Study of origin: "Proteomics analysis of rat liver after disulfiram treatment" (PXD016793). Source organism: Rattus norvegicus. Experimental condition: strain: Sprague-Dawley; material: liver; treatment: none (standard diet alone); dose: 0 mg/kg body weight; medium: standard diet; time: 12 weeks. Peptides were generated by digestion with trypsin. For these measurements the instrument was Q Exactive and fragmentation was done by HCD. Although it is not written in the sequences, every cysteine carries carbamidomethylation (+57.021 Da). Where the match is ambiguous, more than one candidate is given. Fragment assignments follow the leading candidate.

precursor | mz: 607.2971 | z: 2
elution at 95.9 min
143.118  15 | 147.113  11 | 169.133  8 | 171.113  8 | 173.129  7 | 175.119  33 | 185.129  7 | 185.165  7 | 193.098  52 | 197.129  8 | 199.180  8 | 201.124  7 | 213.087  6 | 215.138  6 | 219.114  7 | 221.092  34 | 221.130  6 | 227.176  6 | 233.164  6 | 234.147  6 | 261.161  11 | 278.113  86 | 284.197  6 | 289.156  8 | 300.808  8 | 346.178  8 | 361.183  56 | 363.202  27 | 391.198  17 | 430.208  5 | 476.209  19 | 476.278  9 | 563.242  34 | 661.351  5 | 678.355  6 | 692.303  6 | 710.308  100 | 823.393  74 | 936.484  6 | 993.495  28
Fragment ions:
710.308: y_6
278.113: b_3
823.393: y_7
361.183: y_3
193.098: a_2
221.092: b_2
563.242: y_5
175.119: y_1
993.495: y_9
363.202: a_4
476.209: y_4
391.198: b_4
143.118: internal GL-CO
261.161: internal IF
199.180: internal LI-CO
171.113: internal GL
233.164: internal IF-CO
227.176: internal LI
936.484: y_8
284.197: internal GLI
692.303: y_6-H2O
Leading candidate: GYGLIFSN[Deamidated]GER
Certainty: 0.99
Next best: none close
PTMs: deamidation on N8
Precursor mass error: +1.8 ppm
Matched intensity: 83%
Backbone bonds with an ion: 8 of 10
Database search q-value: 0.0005
Order not fixed by the main ion series: G1-Y2, G9-E10